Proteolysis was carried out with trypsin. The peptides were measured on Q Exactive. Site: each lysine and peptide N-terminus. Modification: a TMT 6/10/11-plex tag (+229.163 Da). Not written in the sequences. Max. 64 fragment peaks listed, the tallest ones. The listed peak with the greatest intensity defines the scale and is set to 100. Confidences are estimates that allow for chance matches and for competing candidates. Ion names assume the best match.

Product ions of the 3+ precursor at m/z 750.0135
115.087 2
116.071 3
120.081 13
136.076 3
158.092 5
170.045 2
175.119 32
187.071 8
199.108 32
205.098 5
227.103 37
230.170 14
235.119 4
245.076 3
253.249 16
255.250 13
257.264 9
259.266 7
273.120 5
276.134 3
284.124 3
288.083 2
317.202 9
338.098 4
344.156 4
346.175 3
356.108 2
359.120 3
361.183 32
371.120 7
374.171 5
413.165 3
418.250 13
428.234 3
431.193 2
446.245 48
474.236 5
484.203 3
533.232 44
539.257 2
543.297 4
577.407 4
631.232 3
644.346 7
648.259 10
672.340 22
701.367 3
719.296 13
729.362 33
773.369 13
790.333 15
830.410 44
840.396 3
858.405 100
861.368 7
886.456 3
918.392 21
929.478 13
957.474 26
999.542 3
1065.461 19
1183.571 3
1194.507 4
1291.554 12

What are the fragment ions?
175.12 y1+ +R
361.18 y3+ +AD
533.23 y5+ +GD
648.26 y6+ +D
719.30 y7+ +A
790.33 y8+ +A
861.37 y9+ +A
431.19 y9++
918.39 y10+ +G
1065.46 y11+ +F
1194.51 y12+ +E
1291.55 y13+ +P
317.20 b1+ +S
446.25 b2+ +E
543.30 b3+ +P
672.34 b4+ +E
729.36 b5+ +G
858.41 b6+ +E
957.47 b7+ +V
1183.57 b9+ +PE
158.09 y1-NH3+
273.12 y2-NH3+
344.16 y3-NH3+
631.23 y6-NH3+
428.23 b2-H2O+
840.40 b6-H2O+
418.25 a2+
644.35 a4+
701.37 a5+
830.41 a6+
929.48 a7+
187.07 int(EG)
199.11 int(EP-CO)
205.10 int(FG)
227.10 int(EP)
276.13 int(FGA)
284.12 int(PEG)
288.08 int(DGD)
359.12 int(ADGD)
374.17 int(PEF)
413.17 int(EPEG)
120.08 imm. F
230.17 intact tag

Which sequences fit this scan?
SEPEGEVPEFGAAADGDADR
Match confidence: very strong, 99%

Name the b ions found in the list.
b1, b2, b3, b4, b5, b6, b7 and b9.

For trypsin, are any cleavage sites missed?
Zero missed sites.

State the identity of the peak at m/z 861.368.
m/z 861.368 represents y9+, namely the last 9 residues (AAADGDADR), charge 1+.

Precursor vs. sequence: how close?
Theoretical m/z = 750.0116, thus error = +2.5 ppm.